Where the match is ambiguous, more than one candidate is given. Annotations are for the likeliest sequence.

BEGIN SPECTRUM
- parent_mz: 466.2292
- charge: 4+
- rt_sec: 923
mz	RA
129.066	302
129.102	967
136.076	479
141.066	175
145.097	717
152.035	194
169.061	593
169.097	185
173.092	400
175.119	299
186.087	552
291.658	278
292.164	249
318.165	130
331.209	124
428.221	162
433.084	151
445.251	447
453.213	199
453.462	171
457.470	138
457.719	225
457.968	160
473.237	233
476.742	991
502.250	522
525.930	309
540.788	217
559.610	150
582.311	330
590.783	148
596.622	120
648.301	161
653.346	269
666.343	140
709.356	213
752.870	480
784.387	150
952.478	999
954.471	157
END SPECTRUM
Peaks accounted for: 136.076 [imm(Y)], 145.097 [internal TA-CO], 169.061 [b_2-NH3], 169.097 [internal PA], 173.092 [internal TA], 175.119 [y_1], 186.087 [b_2], 291.658 [y_5^2+], 292.164 [internal YK], 318.165 [y_9^3+], 331.209 [y_3], 428.221 [y_8^2+], 445.251 [y_4], 473.237 [y_13^3+], 476.742 [y_9^2+], 502.250 [y_14^3+], 525.930 [y_15^3+], 540.788 [y_10^2+], 559.610 [y_16^3+], 582.311 [y_5], 653.346 [y_6], 709.356 [y_13^2+], 752.870 [y_14^2+], 784.387 [y_7], 952.478 [y_9]
Interpretation: GQTASSSYKPAMAHNGVR [99%]
Modifications: none
Bond coverage: 13 of 17
Source protein: Elongation factor P (efp, A1B2K8)
Protein's organism: Paracoccus denitrificans
Order not shown by the fragments: G1-Q2, S6-Y8, G16-V17

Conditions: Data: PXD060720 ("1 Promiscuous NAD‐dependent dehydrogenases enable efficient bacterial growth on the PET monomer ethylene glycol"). The sample originates from Paracoccus denitrificans SD1. Sample details: material: cells. The protease here was trypsin. Run on Orbitrap Exploris 480, fragmented with HCD.